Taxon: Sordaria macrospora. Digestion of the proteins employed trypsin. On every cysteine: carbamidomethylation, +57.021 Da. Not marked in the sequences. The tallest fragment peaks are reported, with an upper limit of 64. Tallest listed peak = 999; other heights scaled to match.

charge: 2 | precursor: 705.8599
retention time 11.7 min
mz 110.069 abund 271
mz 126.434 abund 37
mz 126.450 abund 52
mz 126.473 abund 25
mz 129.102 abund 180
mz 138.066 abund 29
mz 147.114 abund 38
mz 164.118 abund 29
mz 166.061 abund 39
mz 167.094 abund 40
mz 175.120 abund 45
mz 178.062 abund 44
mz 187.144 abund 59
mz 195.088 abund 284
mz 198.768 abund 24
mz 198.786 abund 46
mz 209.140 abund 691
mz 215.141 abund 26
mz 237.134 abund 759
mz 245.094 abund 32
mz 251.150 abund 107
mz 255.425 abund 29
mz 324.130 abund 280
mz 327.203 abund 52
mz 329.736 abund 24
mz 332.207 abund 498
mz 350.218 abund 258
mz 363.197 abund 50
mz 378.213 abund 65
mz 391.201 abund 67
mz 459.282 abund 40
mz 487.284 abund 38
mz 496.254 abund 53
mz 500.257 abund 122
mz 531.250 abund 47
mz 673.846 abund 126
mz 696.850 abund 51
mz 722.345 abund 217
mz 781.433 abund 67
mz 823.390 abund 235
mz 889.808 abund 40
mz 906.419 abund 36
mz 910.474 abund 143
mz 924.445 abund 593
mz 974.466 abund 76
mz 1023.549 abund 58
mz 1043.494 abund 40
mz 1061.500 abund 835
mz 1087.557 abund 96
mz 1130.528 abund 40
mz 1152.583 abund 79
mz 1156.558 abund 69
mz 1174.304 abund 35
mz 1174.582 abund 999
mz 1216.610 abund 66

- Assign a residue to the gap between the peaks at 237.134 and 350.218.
  The gap comes to 113.084. The residue that fits is leucine or isoleucine (L/I), residue mass 113.084.

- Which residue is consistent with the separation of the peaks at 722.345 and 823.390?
  Difference 101.045, in line with threonine (T) (residue mass 101.048).

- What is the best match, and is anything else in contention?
  HVIHTTPESFSR (confidence 99%)

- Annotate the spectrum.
  y10 (1174.582) | y9 (1061.500) | b2 (237.134) | a2 (209.140) | y8 (924.445) | b3-H2O (332.207) | imm. H (110.069) | b3 (350.218) | y7 (823.390) | y6 (722.345) | internal IH (251.150) | y10-H2O (1156.558) | y4 (496.254) | precursor-H2O^2+ (696.850) | y9^2+ (531.250) | y1 (175.120) | a4 (459.282) | y9-H2O (1043.494) | b4 (487.284) | y8-H2O (906.419)

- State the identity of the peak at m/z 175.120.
  m/z 175.120 is assigned as y1, that is, the last residue (R), charge 1+.

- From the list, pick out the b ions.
  b2, b3 and b4.

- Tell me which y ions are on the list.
  y1, y4, y6, y7, y8, y9 and y10.